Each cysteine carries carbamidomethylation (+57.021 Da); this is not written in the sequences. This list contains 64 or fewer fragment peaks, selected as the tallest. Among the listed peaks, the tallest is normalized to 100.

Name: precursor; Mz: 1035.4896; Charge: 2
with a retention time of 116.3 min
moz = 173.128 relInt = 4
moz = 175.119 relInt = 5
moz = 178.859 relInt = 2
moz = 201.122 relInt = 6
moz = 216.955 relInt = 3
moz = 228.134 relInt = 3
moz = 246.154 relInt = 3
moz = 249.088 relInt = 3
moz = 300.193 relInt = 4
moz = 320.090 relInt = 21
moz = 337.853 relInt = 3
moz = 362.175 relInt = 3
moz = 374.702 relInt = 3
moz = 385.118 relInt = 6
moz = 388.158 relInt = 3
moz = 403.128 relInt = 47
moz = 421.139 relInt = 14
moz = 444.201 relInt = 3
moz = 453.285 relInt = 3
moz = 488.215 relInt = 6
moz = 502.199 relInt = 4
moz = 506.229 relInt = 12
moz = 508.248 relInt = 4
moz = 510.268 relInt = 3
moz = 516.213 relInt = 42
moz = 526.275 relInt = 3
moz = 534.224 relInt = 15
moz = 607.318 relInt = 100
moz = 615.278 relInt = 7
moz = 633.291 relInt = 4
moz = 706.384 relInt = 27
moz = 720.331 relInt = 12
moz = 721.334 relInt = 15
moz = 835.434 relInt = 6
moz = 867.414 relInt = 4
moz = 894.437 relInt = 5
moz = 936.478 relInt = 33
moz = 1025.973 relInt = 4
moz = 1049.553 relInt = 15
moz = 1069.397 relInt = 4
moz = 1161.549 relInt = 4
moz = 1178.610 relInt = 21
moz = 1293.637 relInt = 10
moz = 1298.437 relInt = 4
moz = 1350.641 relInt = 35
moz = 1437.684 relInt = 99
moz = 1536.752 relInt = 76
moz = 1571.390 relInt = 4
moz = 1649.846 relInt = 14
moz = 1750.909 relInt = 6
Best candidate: DGM[Oxidation]TIVSGDEITEVPTYAR
P(correct): 0.99
Modifications: oxidation on M3
Calculated monoisotopic mass: 2068.9623 Da
Share of listed intensity explained: 86%
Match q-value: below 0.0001
Protein match: D-glycero-beta-D-manno-heptose-7-phosphate kinase (B9G79_14855, A0A1Z3NBA1)
Measured neutral mass: 2068.965 Da
What each peak is: 175.119 y1; 246.154 y2; 249.088 int. M[Oxidation]T; 300.193 int. IVS; 320.090 b3; 362.175 int. M[Oxidation]TI; 403.128 b4-H2O; 421.139 b4; 506.229 a5; 510.268 y4; 516.213 b5-H2O; 534.224 b5; 607.318 y5; 615.278 b6-H2O; 633.291 b6; 706.384 y6; 720.331 b7; 835.434 y7; 936.478 y8; 1049.553 y9; 1178.610 y10; 1293.637 y11; 1350.641 y12; 1437.684 y13; 1536.752 y14; 1649.846 y15; 1750.909 y16

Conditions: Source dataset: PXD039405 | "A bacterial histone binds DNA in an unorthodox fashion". Sample conditions: organism: Bdellovibrio bacteriovorus; material: cells; extract: whole cell extract; method: Q Exactive, HCD, 120 min gradient. Cleaved with trypsin. Fragmentation by HCD.